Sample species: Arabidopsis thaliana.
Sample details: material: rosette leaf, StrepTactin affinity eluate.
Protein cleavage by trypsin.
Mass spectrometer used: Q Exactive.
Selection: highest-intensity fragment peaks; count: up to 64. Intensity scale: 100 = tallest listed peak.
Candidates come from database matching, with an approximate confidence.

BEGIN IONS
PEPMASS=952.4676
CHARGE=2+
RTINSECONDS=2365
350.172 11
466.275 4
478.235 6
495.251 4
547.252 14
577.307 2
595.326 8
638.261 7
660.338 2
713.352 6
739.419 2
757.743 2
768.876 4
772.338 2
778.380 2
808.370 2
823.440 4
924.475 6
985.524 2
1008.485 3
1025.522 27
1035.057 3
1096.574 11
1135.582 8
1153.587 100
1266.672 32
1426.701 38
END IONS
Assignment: GELRC(+57.02)IGATTLDEYRK plus a sodium ion in place of a proton (+21.982 Da), site not determined, 0.90
Precursor neutral mass: 1902.921 Da
Fragment annotation:
ion	m/z
y3	466.275
b4	478.235
y10^2	577.307
y4	595.326
b5	638.261
b7	808.370
y6	823.440
y7	924.475
y8-NH3	1008.485
y8	1025.522
y9	1096.574
y10-H2O	1135.582
y10	1153.587
y11	1266.672
y12	1426.701